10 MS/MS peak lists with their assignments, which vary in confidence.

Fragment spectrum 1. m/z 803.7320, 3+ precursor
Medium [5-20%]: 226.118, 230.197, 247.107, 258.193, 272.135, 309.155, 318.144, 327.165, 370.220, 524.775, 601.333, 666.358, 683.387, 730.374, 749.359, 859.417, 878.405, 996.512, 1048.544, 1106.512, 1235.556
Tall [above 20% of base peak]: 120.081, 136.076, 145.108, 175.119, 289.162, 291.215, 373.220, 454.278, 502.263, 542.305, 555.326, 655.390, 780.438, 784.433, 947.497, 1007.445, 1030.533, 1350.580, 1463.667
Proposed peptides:
  (itraq4)-PQTALEYTFSMSEPQTYK(itraq4) (99%)
Elemental formula: C103[13C]6H165N23[15N]2O34S | Matched intensity: 63% | From protein: Sodium/potassium-transporting ATPase subunit beta-3 (Atp1b3, P97370) | Species: Mus musculus | Stretches of unproven order: P1-Q2, T3-A4, F9-M11, S12-E13
Assignments: [(291.215, "y1"), (454.278, "y2"), (555.326, "y3"), (683.387, "y4"), (780.438, "y5"), (996.512, "y7"), (370.220, "b2"), (542.305, "b4"), (655.390, "b5"), (784.433, "b6"), (947.497, "b7"), (1048.544, "b8"), (666.358, "y4-NH3"), (1030.533, "b8-H2O"), (226.118, "int PQ"), (309.155, "int PQT-H2O"), (327.165, "int PQT"), (120.081, "imm(F)"), (136.076, "imm(Y)"), (145.108, "intact tag")]

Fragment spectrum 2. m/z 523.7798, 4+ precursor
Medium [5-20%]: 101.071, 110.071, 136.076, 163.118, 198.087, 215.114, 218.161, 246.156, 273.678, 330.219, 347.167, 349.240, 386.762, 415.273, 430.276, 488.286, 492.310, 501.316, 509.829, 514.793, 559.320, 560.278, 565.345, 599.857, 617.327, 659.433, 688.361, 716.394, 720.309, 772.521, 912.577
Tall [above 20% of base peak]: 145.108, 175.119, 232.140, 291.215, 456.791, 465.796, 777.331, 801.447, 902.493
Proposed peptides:
  (itraq4)-K(itraq4)EILGTAQSVGC(cam)NVDGR (99%)
Elemental formula: C81[13C]6H150N26[15N]2O29S | Matched intensity: 52% | From protein: Large ribosomal subunit protein uL11 (Rpl12, P35979) | Species: Mus musculus | Specificity: one end was not made by the enzyme | Stretches of unproven order: K1-E2, S9-V10, N13-V14
Assignments: [(175.119, "y1"), (232.140, "y2"), (347.167, "y3"), (560.278, "y5"), (720.309, "y6"), (777.331, "y7"), (273.678, "b2^2+"), (659.433, "b3"), (330.219, "b3^2+"), (772.521, "b4"), (386.762, "b4^2+"), (415.273, "b5^2+"), (465.796, "b6^2+"), (501.316, "b7^2+"), (565.345, "b8^2+"), (215.114, "y2-NH3"), (912.577, "b6-H2O"), (456.791, "b6-H2O^2+"), (492.310, "b7-H2O^2+"), (599.857, "b9-H2O^2+"), (101.071, "imm(Q)"), (145.108, "intact tag")]

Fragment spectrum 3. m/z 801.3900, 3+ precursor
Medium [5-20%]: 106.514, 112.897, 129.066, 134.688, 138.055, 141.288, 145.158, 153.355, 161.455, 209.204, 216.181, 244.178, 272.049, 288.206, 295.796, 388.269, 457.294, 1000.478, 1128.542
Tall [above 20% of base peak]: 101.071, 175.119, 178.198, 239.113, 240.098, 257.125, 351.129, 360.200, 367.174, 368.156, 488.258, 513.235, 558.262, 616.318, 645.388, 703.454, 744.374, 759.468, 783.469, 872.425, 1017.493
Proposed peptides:
  (itraq4)-SQQQQQQQQQQQQQQMAR via the M+1 peak (99%)
Elemental formula: C91[13C]3H157N36[15N]O35S | Matched intensity: 29% | From protein: Nuclear receptor corepressor 2 (Ncor2, Q9WU42) | Species: Mus musculus | Stretches of unproven order: S1-Q2, Q11-A17
Assignments: [(175.119, "y1"), (1017.493, "y8"), (360.200, "b2"), (488.258, "b3"), (616.318, "b4"), (744.374, "b5"), (872.425, "b6"), (1000.478, "b7"), (1128.542, "b8"), (101.071, "imm(Q)")]

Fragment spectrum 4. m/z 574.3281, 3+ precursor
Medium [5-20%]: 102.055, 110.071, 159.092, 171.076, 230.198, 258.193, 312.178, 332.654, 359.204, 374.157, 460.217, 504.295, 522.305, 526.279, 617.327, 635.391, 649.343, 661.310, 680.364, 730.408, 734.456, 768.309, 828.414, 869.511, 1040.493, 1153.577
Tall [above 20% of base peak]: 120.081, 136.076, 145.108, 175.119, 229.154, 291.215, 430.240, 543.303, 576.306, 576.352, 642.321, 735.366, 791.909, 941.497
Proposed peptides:
  (itraq4)-LYTLILTDPDAPSR via the M+2 peak (90%)
Elemental formula: C75[13C]3H127N18[15N]O24 | Matched intensity: 34% | From protein: Phosphatidylethanolamine-binding protein 2 (Pbp2, Q8VIN1) | Species: Mus musculus | Stretches of unproven order: Y2-T3, I5-D8, P9-D10, P12-S13
Assignments: [(175.119, "y1"), (359.204, "y3"), (430.240, "y4"), (642.321, "y6"), (258.193, "b1"), (522.305, "b3"), (635.391, "b4"), (504.295, "b3-H2O"), (230.198, "a1"), (136.076, "imm(Y)"), (145.108, "intact tag")]

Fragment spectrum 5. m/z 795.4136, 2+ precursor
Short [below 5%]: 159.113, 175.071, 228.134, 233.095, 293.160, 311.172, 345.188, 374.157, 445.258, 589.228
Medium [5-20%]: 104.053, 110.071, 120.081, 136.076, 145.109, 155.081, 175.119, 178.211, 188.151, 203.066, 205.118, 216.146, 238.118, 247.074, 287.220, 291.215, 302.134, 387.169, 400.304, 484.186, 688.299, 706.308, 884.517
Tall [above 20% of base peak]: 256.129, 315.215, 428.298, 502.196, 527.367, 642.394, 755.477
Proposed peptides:
  (itraq4)-AVLVDLEPGTMDSV (99%)
Elemental formula: C66[13C]3H116N15[15N]O24S | Matched intensity: 82% | Specificity: one end was not made by the enzyme | Stretches of unproven order: P8-D12, S13-V14
Assignments: [(205.118, "y2"), (706.308, "y7"), (216.146, "b1"), (315.215, "b2"), (428.298, "b3"), (527.367, "b4"), (642.394, "b5"), (755.477, "b6"), (884.517, "b7"), (302.134, "y3-H2O"), (688.299, "y7-H2O"), (188.151, "a1"), (287.220, "a2"), (400.304, "a3"), (155.081, "int PG"), (175.071, "int DS-CO"), (203.066, "int DS"), (233.095, "int TM"), (238.118, "int PGT-H2O"), (247.074, "int MD"), (256.129, "int PGT"), (387.169, "int PGTM"), (502.196, "int PGTMD"), (589.228, "int PGTMDS"), (104.053, "imm(M)"), (145.109, "intact tag")]

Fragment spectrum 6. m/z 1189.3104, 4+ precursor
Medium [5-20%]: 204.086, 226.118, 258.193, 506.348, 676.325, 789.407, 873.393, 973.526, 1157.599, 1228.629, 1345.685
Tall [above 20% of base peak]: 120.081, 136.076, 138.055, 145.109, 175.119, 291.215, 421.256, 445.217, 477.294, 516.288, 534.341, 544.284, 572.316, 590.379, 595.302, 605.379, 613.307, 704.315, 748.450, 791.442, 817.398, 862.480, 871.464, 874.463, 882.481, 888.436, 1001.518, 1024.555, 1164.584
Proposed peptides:
  (itraq4)-VSDTVVEPYNATLSIHQLVENTDETYC(cam)IDNEALYDIC(cam)FR via the M+3 peak (20%)
  (itraq4)-VSDTVVEPYN(deam)ATLSIHQLVENTDETYC(cam)IDNEALYDIC(cam)FR via the M+2 peak (15%)
  (itraq4)-VSDTVVEPYNATLSIHQLVEN(deam)TDETYC(cam)IDNEALYDIC(cam)FR via the M+2 peak (10%)
  (itraq4)-VSDTVVEPYNATLSIHQLVENTDETYC(cam)IDN(deam)EALYDIC(cam)FR via the M+2 peak (10%)
The extra dalton could be deamidation or an isotope peak.
Assignments for the leading candidate: [(175.119, "y1"), (595.302, "y4"), (873.393, "y6"), (874.463, "b7"), (120.081, "imm(F)"), (136.076, "imm(Y)"), (145.109, "intact tag")]

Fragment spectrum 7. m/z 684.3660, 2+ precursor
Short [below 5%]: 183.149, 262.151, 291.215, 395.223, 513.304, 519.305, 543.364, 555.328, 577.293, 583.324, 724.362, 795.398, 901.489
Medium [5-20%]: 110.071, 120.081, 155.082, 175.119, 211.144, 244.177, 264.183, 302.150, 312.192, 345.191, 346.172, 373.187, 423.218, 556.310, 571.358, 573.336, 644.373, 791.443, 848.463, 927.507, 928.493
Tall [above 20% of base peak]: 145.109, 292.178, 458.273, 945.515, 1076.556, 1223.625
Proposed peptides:
  (itraq4)-FMPGFAPLTSR (99%)
Elemental formula: C61[13C]3H98N15[15N]O15S | Matched intensity: 85% | Specificity: one end was not made by the enzyme | Stretches of unproven order: P7-T9
Assignments: [(175.119, "y1"), (262.151, "y2"), (573.336, "y5"), (644.373, "y6"), (791.443, "y7"), (848.463, "y8"), (945.515, "y9"), (1076.556, "y10"), (292.178, "b1"), (423.218, "b2"), (577.293, "b4"), (724.362, "b5"), (795.398, "b6"), (345.191, "y3-H2O"), (346.172, "y3-NH3"), (458.273, "y4-H2O"), (555.328, "y5-H2O"), (556.310, "y5-NH3"), (927.507, "y9-H2O"), (928.493, "y9-NH3"), (264.183, "a1"), (395.223, "a2"), (155.082, "int PG"), (183.149, "int PL-CO"), (211.144, "int PL"), (302.150, "int PGF"), (312.192, "int PLT"), (373.187, "int PGFA"), (583.324, "int PGFAPL"), (120.081, "imm(F)"), (145.109, "intact tag")]

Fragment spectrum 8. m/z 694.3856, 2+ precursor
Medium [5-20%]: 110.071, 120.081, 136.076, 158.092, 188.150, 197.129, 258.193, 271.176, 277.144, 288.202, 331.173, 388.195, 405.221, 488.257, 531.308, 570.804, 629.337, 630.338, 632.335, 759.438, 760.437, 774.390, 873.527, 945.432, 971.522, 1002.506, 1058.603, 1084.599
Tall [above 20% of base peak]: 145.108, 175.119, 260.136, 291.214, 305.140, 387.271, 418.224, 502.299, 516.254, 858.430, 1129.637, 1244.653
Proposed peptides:
  (itraq4)-DAGQISGLN(deam)VLR (99%)
Elemental formula: C56[13C]3H102N17[15N]O20 | Matched intensity: 52% | From protein: Stress-70 protein, mitochondrial (Hspa9, P38647) | Species: Mus musculus | Stretches of unproven order: S6-L8
Assignments: [(175.119, "y1"), (288.202, "y2"), (387.271, "y3"), (502.299, "y4"), (759.438, "y7"), (260.136, "b1"), (331.173, "b2"), (388.195, "b3"), (516.254, "b4"), (629.337, "b5"), (158.092, "y1-NH3"), (271.176, "y2-NH3"), (488.257, "a4"), (145.108, "intact tag")]

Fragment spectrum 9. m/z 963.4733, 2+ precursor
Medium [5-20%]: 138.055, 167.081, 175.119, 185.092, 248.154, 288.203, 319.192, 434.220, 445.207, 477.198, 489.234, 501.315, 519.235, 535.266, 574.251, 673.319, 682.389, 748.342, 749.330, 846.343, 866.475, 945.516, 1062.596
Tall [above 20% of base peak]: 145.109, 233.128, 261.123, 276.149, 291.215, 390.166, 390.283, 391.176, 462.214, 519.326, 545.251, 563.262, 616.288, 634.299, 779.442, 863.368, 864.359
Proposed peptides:
  (itraq4)-MDATAN(deam)DVPSPYEVK(itraq4) (55%)
  (itraq4)-MDATANDVPSPYEVK(itraq4) via the M+1 peak (35%)
The extra dalton could be deamidation or an isotope peak.
From protein: Protein disulfide-isomerase A3 (Pdia3, P27773) | Species: Mus musculus
Assignments for the leading candidate: [(291.215, "y1"), (390.283, "y2"), (519.326, "y3"), (682.389, "y4"), (779.442, "y5"), (866.475, "y6"), (1062.596, "y8"), (276.149, "b1"), (391.176, "b2"), (462.214, "b3"), (563.262, "b4"), (634.299, "b5"), (749.330, "b6"), (864.359, "b7"), (501.315, "y3-H2O"), (945.516, "y7-H2O"), (545.251, "b4-H2O"), (616.288, "b5-H2O"), (846.343, "b7-H2O"), (248.154, "a1"), (434.220, "a3"), (535.266, "a4"), (167.081, "int PS-H2O"), (185.092, "int PS"), (233.128, "int PY-CO"), (261.123, "int PY"), (390.166, "int PYE"), (445.207, "int PSPY"), (477.198, "int SPYE"), (489.234, "int PYEV"), (574.251, "int PSPYE"), (673.319, "int PSPYEV"), (145.109, "intact tag")]

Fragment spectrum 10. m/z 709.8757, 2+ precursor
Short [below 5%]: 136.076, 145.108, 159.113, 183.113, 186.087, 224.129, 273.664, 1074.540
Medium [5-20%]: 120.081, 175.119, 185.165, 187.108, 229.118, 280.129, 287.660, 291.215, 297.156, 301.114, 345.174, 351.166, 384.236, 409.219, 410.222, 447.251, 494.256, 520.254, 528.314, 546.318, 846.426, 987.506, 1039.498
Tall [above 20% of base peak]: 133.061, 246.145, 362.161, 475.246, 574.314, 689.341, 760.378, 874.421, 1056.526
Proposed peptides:
  (itraq4)-GC(cam)IVDANLSVLN (99%)
Elemental formula: C57[13C]3H103N16[15N]O20S | Matched intensity: 79% | From protein: Small ribosomal subunit protein eS6 (Rps6, P62754) | Species: Mus musculus | Specificity: one end was not made by the enzyme | Stretches of unproven order: G1-C2
Assignments: [(133.061, "y1"), (246.145, "y2"), (362.161, "b2"), (475.246, "b3"), (574.314, "b4"), (689.341, "b5"), (760.378, "b6"), (874.421, "b7"), (987.506, "b8"), (1074.540, "b9"), (229.118, "y2-NH3"), (1056.526, "b9-H2O"), (447.251, "a3"), (546.318, "a4"), (846.426, "a7"), (159.113, "int SV-CO"), (186.087, "int AN"), (187.108, "int SV"), (301.114, "int DAN"), (145.108, "intact tag")]

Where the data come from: Organism(s): Mus musculus. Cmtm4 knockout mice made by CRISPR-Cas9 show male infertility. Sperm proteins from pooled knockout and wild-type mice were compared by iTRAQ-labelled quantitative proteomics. Experimental condition: material: sperm; itraq mix: Cmtm4 knockout and wild type. Enzymatic digestion was performed using trypsin. Acquisition was done on Q Exactive.